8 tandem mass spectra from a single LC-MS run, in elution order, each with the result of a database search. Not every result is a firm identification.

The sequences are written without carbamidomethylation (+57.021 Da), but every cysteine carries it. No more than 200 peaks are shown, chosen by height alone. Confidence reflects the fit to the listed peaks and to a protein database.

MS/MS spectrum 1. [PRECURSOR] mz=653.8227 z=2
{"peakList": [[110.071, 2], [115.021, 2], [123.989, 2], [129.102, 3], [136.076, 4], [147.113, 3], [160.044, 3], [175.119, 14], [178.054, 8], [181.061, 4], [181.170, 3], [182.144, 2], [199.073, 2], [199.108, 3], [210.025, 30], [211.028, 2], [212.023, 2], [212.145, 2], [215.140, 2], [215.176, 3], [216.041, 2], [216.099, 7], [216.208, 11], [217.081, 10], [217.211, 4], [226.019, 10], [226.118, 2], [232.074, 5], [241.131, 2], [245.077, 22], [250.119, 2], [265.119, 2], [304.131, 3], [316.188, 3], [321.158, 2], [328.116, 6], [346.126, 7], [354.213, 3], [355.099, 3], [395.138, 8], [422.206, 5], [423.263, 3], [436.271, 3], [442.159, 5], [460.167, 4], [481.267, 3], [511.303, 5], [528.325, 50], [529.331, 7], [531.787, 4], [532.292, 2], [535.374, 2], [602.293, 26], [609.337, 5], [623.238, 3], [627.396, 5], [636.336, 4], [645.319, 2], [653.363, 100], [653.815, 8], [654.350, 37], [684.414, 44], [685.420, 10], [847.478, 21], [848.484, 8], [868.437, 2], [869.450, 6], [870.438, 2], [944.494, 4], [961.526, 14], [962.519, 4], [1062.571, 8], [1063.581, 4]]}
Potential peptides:
* DETNYGVPQKR (confidence 99%)
Matched peaks: 136.076 [imm. Y]; 175.119 [y1]; 216.099 [TN internal]; 217.081 [a2]; 226.118 [PQ internal]; 245.077 [b2]; 328.116 [b3-H2O]; 346.126 [b3]; 354.213 [PQK internal]; 442.159 [b4-H2O]; 460.167 [b4]; 481.267 [y8(2+)]; 511.303 [y4-NH3]; 528.325 [y4]; 529.331 [y4 isotope]; 531.787 [y9(2+)]; 532.292 [y9(2+) isotope]; 623.238 [b5]; 627.396 [y5]; 645.319 [parent-NH3(2+)]; 684.414 [y6]; 685.420 [y6 isotope]; 847.478 [y7]; 848.484 [y7 isotope]; 944.494 [y8-NH3]; 961.526 [y8]; 1062.571 [y9]; 1063.581 [y9 isotope]

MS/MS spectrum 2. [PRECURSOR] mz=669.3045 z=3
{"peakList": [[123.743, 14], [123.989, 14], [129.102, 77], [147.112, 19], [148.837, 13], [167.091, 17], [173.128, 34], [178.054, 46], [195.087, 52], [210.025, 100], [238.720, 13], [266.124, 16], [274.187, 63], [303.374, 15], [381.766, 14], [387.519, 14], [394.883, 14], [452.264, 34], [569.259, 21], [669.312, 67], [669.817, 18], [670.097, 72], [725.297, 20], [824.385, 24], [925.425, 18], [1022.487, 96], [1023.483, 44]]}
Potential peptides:
* GHAEDSQMKPTSYGQDVR (confidence 90%)
Matched peaks: 167.091 [a2]; 195.087 [b2]; 266.124 [b3]; 274.187 [y2]; 824.385 [y7]; 925.425 [y8]; 1022.487 [y9]; 1023.483 [y9 isotope]

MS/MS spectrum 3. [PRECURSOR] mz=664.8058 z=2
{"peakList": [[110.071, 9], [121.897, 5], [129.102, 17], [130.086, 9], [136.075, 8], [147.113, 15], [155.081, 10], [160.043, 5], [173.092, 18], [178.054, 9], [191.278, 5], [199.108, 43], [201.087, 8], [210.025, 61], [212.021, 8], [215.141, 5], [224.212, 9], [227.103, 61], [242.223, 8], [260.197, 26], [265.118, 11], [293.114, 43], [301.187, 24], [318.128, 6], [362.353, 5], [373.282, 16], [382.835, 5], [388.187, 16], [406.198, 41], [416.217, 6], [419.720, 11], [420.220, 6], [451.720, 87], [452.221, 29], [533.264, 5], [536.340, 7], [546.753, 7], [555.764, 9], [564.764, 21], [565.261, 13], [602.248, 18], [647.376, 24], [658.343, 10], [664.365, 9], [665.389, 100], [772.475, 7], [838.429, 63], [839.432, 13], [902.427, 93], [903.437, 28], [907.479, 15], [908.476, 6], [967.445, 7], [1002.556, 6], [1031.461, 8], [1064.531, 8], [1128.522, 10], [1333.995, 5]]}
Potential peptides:
* EAPEPM(+15.99)ELDGPK (confidence 99%)
Matched peaks: 129.102 [y1-H2O]; 130.086 [y1-NH3]; 147.113 [y1]; 173.092 [a2]; 201.087 [b2]; 301.187 [y3]; 416.217 [y4]; 419.720 [y8-CH4SO(2+)]; 420.220 [y8-CH4SO(2+) isotope]; 451.720 [y8(2+)]; 452.221 [y8(2+) isotope]; 555.764 [y10-H2O(2+)]; 564.764 [y10(2+)]; 565.261 [y10(2+) isotope]; 602.248 [PM(+15.99)ELD internal]; 658.343 [y6]; 838.429 [y8-CH4SO]; 839.432 [y8-CH4SO isotope]; 902.427 [y8]; 903.437 [y8 isotope]; 1031.461 [y9]; 1064.531 [y10-CH4SO]; 1128.522 [y10]

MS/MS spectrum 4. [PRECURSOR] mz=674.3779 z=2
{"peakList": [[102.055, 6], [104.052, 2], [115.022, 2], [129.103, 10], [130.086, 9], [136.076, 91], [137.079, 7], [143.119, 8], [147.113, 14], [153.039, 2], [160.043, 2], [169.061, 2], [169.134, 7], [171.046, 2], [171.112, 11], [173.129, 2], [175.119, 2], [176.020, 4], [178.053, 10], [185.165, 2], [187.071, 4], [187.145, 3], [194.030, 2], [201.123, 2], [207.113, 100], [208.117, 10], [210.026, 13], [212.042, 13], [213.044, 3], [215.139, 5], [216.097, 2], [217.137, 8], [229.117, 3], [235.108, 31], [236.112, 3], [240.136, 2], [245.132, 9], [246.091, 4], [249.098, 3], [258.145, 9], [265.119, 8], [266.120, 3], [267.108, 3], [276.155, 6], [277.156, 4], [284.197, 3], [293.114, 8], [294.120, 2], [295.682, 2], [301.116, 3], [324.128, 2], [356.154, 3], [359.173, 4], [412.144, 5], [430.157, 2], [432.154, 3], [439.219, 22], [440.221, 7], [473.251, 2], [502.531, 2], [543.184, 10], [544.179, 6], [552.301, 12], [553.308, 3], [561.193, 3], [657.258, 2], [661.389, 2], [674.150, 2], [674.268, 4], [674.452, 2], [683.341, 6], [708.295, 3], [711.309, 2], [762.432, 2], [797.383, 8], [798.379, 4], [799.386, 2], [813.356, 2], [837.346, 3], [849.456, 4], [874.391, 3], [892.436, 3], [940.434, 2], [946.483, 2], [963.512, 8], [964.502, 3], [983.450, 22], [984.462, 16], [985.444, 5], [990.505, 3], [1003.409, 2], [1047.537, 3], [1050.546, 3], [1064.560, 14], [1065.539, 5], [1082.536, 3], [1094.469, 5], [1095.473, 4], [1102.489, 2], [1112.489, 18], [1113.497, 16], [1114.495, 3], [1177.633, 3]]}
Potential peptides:
* AVITNSTSNSLLK (confidence 90%)
Matched peaks: 129.103 [y1-H2O]; 130.086 [y1-NH3]; 143.119 [a2]; 147.113 [y1]; 171.112 [b2]; 284.197 [b3]; 473.251 [y9-H2O(2+)]; 661.389 [y6]; 762.432 [y7]; 849.456 [y8]; 946.483 [y9-NH3]; 963.512 [y9]; 1047.537 [y10-NH3]; 1064.560 [y10]; 1177.633 [y11]
Probably mixed in: AYEGENMLYEK (2+), giving 235.108 [b2]; 276.155 [y2]; 439.219 [y3]; 552.301 [y4]; 683.341 [y5]; 797.383 [y6]; 983.450 [y8]; 1112.489 [y9]

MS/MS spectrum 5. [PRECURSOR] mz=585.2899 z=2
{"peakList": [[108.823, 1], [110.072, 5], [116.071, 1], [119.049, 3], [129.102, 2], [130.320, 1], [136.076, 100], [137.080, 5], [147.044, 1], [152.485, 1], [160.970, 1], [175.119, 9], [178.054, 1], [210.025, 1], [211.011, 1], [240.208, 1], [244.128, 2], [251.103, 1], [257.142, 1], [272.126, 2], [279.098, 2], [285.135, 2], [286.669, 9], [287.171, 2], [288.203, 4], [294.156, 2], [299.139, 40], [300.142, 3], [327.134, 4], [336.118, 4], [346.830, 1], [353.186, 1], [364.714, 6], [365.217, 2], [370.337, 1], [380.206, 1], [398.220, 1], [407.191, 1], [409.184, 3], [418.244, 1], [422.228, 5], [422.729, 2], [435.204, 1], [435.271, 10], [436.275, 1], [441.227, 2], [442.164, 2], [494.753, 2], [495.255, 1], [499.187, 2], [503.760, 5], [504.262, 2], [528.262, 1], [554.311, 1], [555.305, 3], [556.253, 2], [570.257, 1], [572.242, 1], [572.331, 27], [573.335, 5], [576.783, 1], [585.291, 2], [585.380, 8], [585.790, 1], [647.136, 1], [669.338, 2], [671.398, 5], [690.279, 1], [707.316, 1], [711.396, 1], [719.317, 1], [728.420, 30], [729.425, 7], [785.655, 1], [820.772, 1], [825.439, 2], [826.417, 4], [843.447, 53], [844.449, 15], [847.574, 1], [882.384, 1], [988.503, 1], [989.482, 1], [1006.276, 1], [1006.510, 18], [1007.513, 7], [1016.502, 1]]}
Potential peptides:
* YYDGVHFLR (confidence 99%)
Matched peaks: 110.072 [imm. H]; 136.076 [imm. Y]; 137.080 [imm. Y isotope]; 175.119 [y1]; 251.103 [YD-CO internal]; 257.142 [HF-CO internal]; 272.126 [DGV internal]; 279.098 [YD internal]; 285.135 [HF internal]; 286.669 [y4(2+)]; 287.171 [y4(2+) isotope]; 288.203 [y2]; 294.156 [GVH internal]; 299.139 [a2]; 300.142 [a2 isotope]; 327.134 [b2]; 336.118 [YDG internal]; 364.714 [y6(2+)]; 365.217 [y6(2+) isotope]; 398.220 [HFL internal]; 409.184 [DGVH internal]; 418.244 [y3-NH3]; 422.228 [y7(2+)]; 422.729 [y7(2+) isotope]; 435.271 [y3]; 436.275 [y3 isotope]; 441.227 [GVHF internal]; 442.164 [b3]; 494.753 [y8-H2O(2+)]; 495.255 [y8-H2O(2+) isotope]; 499.187 [b4]; 503.760 [y8(2+)]; 504.262 [y8(2+) isotope]; 555.305 [y4-NH3]; 572.331 [y4]; 573.335 [y4 isotope]; 576.783 [parent-NH3(2+)]; 585.291 [parent(2+)]; 585.790 [parent(2+) isotope]; 671.398 [y5]; 711.396 [y6-NH3]; 728.420 [y6]; 729.425 [y6 isotope]; 825.439 [y7-H2O]; 826.417 [y7-NH3]; 843.447 [y7]; 844.449 [y7 isotope]; 882.384 [b7]; 988.503 [y8-H2O]; 989.482 [y8-NH3]; 1006.510 [y8]; 1007.513 [y8 isotope]

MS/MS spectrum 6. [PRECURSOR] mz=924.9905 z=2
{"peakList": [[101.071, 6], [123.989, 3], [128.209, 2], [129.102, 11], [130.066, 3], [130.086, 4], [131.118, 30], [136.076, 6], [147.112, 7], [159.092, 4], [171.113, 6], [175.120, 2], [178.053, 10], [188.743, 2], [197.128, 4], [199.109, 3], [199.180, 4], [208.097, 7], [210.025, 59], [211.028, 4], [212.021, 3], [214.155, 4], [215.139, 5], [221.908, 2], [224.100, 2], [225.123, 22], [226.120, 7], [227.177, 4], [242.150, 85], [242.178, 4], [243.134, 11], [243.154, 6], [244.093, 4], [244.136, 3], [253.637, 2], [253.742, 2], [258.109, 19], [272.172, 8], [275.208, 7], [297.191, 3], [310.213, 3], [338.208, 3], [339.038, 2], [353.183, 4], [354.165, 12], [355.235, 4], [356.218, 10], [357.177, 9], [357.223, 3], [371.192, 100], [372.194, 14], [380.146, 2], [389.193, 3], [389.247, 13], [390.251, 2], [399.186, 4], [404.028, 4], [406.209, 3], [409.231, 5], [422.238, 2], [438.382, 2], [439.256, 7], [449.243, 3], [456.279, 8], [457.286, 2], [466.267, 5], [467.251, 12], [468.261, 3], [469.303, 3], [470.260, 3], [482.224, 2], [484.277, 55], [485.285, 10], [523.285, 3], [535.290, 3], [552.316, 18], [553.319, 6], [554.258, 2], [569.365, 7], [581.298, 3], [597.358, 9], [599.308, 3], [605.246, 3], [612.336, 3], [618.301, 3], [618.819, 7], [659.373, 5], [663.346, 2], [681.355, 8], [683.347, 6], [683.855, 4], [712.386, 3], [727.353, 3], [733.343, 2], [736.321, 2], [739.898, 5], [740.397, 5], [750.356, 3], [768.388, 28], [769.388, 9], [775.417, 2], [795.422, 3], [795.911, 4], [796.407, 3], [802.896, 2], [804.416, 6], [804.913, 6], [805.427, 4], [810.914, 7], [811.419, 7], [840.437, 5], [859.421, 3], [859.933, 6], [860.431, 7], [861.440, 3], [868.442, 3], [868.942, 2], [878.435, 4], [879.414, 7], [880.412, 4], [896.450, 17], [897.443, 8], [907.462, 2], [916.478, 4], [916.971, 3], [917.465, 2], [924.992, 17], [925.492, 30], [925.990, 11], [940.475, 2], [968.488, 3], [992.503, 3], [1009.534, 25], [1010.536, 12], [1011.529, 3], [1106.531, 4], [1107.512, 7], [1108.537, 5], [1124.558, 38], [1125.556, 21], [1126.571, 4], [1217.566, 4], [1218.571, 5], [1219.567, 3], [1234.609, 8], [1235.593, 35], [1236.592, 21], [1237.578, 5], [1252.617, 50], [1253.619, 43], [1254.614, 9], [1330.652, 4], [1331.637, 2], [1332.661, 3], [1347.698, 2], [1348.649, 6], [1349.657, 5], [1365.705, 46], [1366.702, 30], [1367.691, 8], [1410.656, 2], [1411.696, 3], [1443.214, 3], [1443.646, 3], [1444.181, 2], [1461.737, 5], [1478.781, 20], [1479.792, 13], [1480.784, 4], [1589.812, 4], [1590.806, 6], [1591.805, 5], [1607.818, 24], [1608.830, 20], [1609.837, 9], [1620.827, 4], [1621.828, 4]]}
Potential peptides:
* LQELIQDLQSEYNKK (confidence 99%)
Matched peaks: 101.071 [imm. Q]; 129.102 [y1-H2O]; 130.086 [y1-NH3]; 136.076 [imm. Y]; 147.112 [y1]; 199.180 [LI-CO internal]; 214.155 [a2]; 215.139 [EL-CO internal]; 225.123 [b2-NH3]; 227.177 [LI internal]; 242.150 [b2]; 243.134 [EL internal]; 243.154 [b2 isotope]; 244.093 [QD internal]; 244.136 [EL internal isotope]; 258.109 [QE internal]; 275.208 [y2]; 338.208 [ELI-H2O internal]; 353.183 [b3-H2O]; 354.165 [b3-NH3]; 355.235 [LIQ internal]; 356.218 [ELI internal]; 357.177 [IQD internal]; 357.223 [ELI internal isotope]; 371.192 [b3]; 372.194 [b3 isotope]; 380.146 [SEY internal]; 389.247 [y3]; 390.251 [y3 isotope]; 406.209 [YNK internal]; 456.279 [a4]; 457.286 [a4 isotope]; 466.267 [b4-H2O]; 467.251 [b4-NH3]; 470.260 [LIQD internal]; 484.277 [b4]; 485.285 [b4 isotope]; 535.290 [y4-NH3]; 552.316 [y4]; 553.319 [y4 isotope]; 569.365 [a5]; 597.358 [b5]; 618.301 [y10-NH3(2+)]; 663.346 [y5-H2O]; 681.355 [y5]; 683.347 [y11(2+)]; 683.855 [y11(2+) isotope]; 739.898 [y12(2+)]; 740.397 [y12(2+) isotope]; 768.388 [y6]; 769.388 [y6 isotope]; 795.422 [y13-H2O(2+)]; 795.911 [y13-NH3(2+)]; 796.407 [y13-NH3(2+) isotope]; 804.416 [y13(2+)]; 804.913 [y13(2+) isotope]; 840.437 [b7]; 859.933 [y14-NH3(2+)]; 860.431 [y14-NH3(2+) isotope]; 868.442 [y14(2+)]; 868.942 [y14(2+) isotope]; 878.435 [y7-H2O]; 879.414 [y7-NH3]; 880.412 [y7-NH3 isotope]; 896.450 [y7]; 916.478 [parent-NH3(2+)]; 924.992 [parent(2+)]; 925.492 [parent(2+) isotope]; 925.990 [parent(2+) 2nd isotope]; 992.503 [y8-NH3]; 1009.534 [y8]; 1010.536 [y8 isotope]; 1124.558 [y9]; 1125.556 [y9 isotope]; 1234.609 [y10-H2O]; 1235.593 [y10-NH3]; 1236.592 [y10-NH3 isotope]; 1252.617 [y10]; 1253.619 [y10 isotope]; 1254.614 [y10 2nd isotope]; 1347.698 [y11-H2O]; 1365.705 [y11]; 1366.702 [y11 isotope]; 1478.781 [y12]; 1479.792 [y12 isotope]; 1480.784 [y12 2nd isotope]; 1589.812 [y13-H2O]; 1590.806 [y13-NH3]; 1591.805 [y13-NH3 isotope]; 1607.818 [y13]; 1608.830 [y13 isotope]; 1609.837 [y13 2nd isotope]

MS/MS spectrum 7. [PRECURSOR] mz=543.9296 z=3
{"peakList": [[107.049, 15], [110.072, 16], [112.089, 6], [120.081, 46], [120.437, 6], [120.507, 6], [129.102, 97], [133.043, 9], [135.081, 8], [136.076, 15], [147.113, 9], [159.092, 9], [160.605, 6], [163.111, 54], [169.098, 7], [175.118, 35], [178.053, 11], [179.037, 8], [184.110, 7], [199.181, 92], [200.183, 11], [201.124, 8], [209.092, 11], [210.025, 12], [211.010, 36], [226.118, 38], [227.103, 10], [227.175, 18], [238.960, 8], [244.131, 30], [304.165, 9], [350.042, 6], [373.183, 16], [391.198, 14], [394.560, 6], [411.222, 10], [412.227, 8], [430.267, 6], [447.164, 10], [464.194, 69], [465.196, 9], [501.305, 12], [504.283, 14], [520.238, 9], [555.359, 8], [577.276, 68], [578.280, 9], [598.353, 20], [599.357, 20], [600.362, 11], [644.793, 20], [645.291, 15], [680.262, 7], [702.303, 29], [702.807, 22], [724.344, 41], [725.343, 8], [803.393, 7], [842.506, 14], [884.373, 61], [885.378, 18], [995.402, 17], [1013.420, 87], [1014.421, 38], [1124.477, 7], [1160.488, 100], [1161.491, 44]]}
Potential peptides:
* IIDKFECFICER (confidence 99%)
Matched peaks: 120.081 [imm. F]; 133.043 [imm. C(cam)]; 175.118 [y1]; 199.181 [a2]; 200.183 [a2 isotope]; 227.175 [b2]; 244.131 [DK internal]; 304.165 [y2]; 391.198 [DKF internal]; 447.164 [y3-NH3]; 464.194 [y3]; 465.196 [y3 isotope]; 504.283 [IDKF internal]; 520.238 [DKFE internal]; 577.276 [y4]; 578.280 [y4 isotope]; 599.357 [b5-H2O]; 600.362 [b5-H2O isotope]; 644.793 [y9(2+)]; 645.291 [y9(2+) isotope]; 702.303 [y10(2+)]; 702.807 [y10(2+) isotope]; 724.344 [y5]; 725.343 [y5 isotope]; 884.373 [y6]; 885.378 [y6 isotope]; 995.402 [y7-H2O]; 1013.420 [y7]; 1014.421 [y7 isotope]; 1160.488 [y8]; 1161.491 [y8 isotope]

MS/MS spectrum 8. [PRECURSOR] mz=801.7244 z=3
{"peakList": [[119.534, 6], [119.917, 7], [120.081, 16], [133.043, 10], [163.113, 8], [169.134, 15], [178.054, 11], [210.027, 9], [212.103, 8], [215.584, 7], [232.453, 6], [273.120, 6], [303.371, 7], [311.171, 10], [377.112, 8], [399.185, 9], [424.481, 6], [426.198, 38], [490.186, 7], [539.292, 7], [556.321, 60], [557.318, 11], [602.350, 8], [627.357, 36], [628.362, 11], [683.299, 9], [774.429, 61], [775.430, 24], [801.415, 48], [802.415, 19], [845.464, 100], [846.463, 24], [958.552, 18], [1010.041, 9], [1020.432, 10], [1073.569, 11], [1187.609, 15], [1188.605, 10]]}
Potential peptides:
* TDCLSSVQEPVNDIAFAPNLGR (confidence 60%)
* TDCLSSVQEPVNDLAFAPNLGR (confidence 25%)
I/L variants: identical fragment masses.
Matched peaks (top candidate): 120.081 [imm. F]; 133.043 [imm. C(cam)]; 212.103 [PN internal]; 311.171 [PVN internal]; 377.112 [b3]; 426.198 [PVND internal]; 539.292 [y5-NH3]; 556.321 [y5]; 627.357 [y6]; 628.362 [y6 isotope]; 774.429 [y7]; 775.430 [y7 isotope]; 845.464 [y8]; 846.463 [y8 isotope]; 958.552 [y9]; 1020.432 [b9]; 1073.569 [y10]; 1187.609 [y11]; 1188.605 [y11 isotope]

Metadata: Proteolysis: trypsin. The fragmentation method was HCD, and the measurements were made on Q Exactive.